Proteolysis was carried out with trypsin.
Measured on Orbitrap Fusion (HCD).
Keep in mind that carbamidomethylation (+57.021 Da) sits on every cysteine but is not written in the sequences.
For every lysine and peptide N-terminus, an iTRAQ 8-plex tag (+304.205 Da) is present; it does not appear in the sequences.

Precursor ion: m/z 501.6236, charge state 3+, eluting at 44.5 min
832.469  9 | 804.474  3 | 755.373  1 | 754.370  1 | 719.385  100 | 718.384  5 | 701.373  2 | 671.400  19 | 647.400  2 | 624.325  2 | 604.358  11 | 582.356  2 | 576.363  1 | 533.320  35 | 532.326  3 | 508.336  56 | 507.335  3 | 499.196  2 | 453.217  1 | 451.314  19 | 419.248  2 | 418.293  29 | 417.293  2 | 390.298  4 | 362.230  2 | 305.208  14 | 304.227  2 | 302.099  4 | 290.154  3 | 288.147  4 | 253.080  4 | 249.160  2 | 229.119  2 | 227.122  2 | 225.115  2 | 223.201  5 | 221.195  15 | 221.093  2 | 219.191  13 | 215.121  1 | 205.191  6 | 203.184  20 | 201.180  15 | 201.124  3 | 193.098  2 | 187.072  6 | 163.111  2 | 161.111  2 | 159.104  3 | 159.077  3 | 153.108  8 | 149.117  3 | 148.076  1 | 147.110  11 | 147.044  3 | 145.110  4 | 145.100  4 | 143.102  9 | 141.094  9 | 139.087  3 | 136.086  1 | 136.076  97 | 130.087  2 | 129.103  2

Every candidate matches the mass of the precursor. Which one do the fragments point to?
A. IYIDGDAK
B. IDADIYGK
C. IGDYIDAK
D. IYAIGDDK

B, sequence IDADIYGK.

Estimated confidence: 99%
Ions assigned: 136.076 (imm(Y)) | 159.077 (int DA-CO) | 187.072 (int DA) | 193.098 (int YG-CO) | 201.124 (int DI-CO) | 221.093 (int YG) | 229.119 (int DI) | 302.099 (int DAD) | 390.298 (a1) | 418.293 (b1) | 451.314 (y1) | 508.336 (y2) | 533.320 (b2) | 576.363 (a3) | 604.358 (b3) | 671.400 (y3) | 701.373 (b4-H2O) | 719.385 (b4) | 804.474 (a5) | 832.469 (b5)